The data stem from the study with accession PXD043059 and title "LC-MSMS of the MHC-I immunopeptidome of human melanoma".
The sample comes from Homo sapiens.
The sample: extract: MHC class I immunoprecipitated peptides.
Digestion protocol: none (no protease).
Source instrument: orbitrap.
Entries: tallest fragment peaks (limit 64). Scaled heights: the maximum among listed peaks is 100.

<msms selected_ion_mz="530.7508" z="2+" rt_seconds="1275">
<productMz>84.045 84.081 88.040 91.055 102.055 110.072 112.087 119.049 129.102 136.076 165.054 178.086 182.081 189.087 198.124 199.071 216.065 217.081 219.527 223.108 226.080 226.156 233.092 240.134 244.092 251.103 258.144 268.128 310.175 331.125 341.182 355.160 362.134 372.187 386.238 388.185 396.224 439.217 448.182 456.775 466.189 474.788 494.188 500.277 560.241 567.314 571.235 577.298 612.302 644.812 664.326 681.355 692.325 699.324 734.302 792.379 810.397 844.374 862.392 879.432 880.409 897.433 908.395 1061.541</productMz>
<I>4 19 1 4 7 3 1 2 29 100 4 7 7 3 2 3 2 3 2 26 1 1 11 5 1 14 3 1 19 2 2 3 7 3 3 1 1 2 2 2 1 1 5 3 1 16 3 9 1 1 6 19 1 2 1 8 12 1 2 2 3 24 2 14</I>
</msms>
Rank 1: YSENKEKY - high
Precursor error: -0.2 ppm | Backbone bonds with an ion: 7 of 7 | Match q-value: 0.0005 | Protein match: PC4 and SFRS1-interacting protein (PSIP1, O75475) | Taxon: Homo sapiens | Measured neutral mass: 1059.487 Da | Residues whose order the peaks leave open: none
Fragment annotation: 84.045 is immonium E-H2O, 84.081 is immonium K-NH3, 102.055 is immonium E, 136.076 is immonium Y, 182.081 is y1, 189.087 is SE-CO internal, 199.071 is SE-H2O internal, 217.081 is SE internal, 223.108 is a2, 226.080 is EN-H2O internal, 233.092 is b2-H2O, 240.134 is KE-H2O internal, 244.092 is EN internal, 251.103 is b2, 258.144 is KE internal, 310.175 is y2, 331.125 is SEN internal, 341.182 is y5^2, 362.134 is b3-H2O, 372.187 is ENK internal, 386.238 is KEK internal, 439.217 is y3, 494.188 is b4, 567.314 is y4, 664.326 is y5-NH3, 681.355 is y5, 734.302 is b6-NH3, 792.379 is y6-H2O, 810.397 is y6, 862.392 is b7-NH3, 880.409 is y7-NH3, 897.433 is y7